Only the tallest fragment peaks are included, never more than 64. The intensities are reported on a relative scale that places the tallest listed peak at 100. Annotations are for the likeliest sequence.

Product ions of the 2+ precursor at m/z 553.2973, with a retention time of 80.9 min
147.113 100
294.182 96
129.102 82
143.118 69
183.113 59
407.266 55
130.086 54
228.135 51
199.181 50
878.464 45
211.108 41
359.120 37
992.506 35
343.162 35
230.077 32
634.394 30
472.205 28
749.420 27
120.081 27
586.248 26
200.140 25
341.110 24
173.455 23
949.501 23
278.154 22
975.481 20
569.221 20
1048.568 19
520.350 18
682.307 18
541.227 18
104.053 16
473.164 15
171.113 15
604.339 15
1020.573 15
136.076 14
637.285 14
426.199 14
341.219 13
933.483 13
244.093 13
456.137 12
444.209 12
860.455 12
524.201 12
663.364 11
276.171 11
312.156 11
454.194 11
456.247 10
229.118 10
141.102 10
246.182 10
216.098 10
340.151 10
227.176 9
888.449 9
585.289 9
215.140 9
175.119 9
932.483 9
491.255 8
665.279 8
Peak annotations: 120.081 = Imm-F; 129.102 = y1-H2O; 130.086 = y1-NH3; 147.113 = y1; 199.181 = LL-CO internal; 200.140 = a2; 211.108 = b2-NH3; 216.098 = NE-CO internal; 227.176 = LL internal; 228.135 = b2; 230.077 = DN internal; 244.093 = NE internal; 276.171 = y2-H2O; 294.182 = y2; 340.151 = b3-NH3; 341.110 = NED-H2O internal; 341.219 = NLL internal; 343.162 = DNL internal; 359.120 = NED internal; 407.266 = y3; 444.209 = a4; 454.194 = b4-H2O; 456.247 = DNLL internal; 472.205 = b4; 473.164 = NEDN internal; 520.350 = y4; 569.221 = b5-NH3; 586.248 = b5; 634.394 = y5; 682.307 = b6-NH3; 749.420 = y6; 860.455 = y7-H2O; 878.464 = y7; 975.481 = y8-NH3; 992.506 = y8
Top hit: LNEDNLLFK
Conf.: secure, 99%
Calculated mass: 1104.5815 Da
Matched intensity: 69%
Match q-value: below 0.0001
Order taken from the database: none

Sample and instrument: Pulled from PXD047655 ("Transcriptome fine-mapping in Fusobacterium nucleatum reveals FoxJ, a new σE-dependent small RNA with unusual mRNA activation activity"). The sample analysed here came from Fusobacterium nucleatum subsp. nucleatum ATCC 23726. Conditions of this sample: strain: ATCC 23726; material: cells; genome: NZ_CP028109.1. Proteins were cut into peptides with trypsin. Spectra from Orbitrap Fusion, fragmentation method HCD.